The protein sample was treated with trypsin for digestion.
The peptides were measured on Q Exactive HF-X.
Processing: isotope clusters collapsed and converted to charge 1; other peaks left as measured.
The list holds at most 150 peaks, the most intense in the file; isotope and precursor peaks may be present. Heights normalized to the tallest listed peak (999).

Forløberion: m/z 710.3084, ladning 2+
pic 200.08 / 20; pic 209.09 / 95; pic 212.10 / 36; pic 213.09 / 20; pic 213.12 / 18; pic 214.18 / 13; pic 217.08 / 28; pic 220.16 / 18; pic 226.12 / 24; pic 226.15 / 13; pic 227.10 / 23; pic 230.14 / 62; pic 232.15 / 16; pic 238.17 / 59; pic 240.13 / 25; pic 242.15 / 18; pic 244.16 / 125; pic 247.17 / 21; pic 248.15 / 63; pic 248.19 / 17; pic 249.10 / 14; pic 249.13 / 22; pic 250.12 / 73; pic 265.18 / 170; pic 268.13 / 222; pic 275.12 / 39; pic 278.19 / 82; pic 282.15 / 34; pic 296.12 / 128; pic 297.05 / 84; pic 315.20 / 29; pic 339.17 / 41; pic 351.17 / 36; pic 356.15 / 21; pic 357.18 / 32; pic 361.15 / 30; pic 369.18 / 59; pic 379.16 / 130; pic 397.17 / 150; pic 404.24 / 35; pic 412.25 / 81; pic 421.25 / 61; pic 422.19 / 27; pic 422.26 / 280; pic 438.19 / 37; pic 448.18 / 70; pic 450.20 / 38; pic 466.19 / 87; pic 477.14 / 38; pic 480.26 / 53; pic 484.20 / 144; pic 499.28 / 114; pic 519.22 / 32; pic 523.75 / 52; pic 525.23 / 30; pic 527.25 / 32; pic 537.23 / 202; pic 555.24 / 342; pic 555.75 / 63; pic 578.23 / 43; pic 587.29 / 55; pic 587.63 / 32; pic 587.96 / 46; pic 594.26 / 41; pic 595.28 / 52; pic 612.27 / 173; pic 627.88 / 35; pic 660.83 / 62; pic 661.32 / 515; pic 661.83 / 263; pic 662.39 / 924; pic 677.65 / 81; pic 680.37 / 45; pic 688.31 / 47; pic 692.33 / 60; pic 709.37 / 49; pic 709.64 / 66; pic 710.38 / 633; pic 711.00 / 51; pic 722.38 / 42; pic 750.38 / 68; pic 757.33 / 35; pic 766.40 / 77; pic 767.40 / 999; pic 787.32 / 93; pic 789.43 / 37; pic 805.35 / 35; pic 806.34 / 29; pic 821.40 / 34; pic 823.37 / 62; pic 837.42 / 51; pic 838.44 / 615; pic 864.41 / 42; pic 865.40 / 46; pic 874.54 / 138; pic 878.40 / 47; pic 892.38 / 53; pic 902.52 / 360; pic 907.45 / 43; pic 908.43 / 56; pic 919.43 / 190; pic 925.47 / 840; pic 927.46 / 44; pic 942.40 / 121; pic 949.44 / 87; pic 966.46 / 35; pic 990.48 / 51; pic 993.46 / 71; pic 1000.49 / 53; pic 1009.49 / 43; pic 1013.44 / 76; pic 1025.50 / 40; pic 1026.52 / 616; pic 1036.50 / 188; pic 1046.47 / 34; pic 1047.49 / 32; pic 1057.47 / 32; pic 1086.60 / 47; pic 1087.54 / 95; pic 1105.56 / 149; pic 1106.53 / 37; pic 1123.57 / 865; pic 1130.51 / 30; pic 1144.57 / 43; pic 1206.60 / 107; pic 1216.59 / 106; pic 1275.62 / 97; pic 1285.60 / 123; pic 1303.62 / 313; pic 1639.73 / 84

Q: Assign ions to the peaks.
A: int. PN (212.10), int. AGP (226.12), y(2)-H2O (247.17), y(2)-NH3 (248.15), y(2) (265.18), b(3)-H3PO4 (296.12), b(2) (297.05), int. GPNS (356.15), int. PTSA (357.18), b(4)-H3PO4 (397.17), y(3) (412.25), b(4)-H2O (477.14), b(5)-H3PO4 (484.20), y(4) (499.28), b(6)-H3PO4 (555.24), b(7)-H3PO4 (612.27), p-H3PO4²⁺ (661.32), p-H3PO4²⁺ 13C (661.83), y(7)-NH3 (750.38), y(7) (767.40), y(8) (838.44), y(9) (925.47), y(10)-NH3 (1009.49), y(10) (1026.52), b(11)-H3PO4 (1057.47), y(11)-H2O (1105.56), y(11) (1123.57), y(12)-H3PO4 (1206.60)

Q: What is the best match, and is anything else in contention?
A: DT(+79.97)PTSAGPNSFNK(+4.03) (secure)

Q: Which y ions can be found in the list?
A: y2, y3, y4, y7, y8, y9, y10 and y11.

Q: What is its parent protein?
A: PEST proteolytic signal-containing nuclear protein (PCNP, Q8WW12), residues 138 to 150.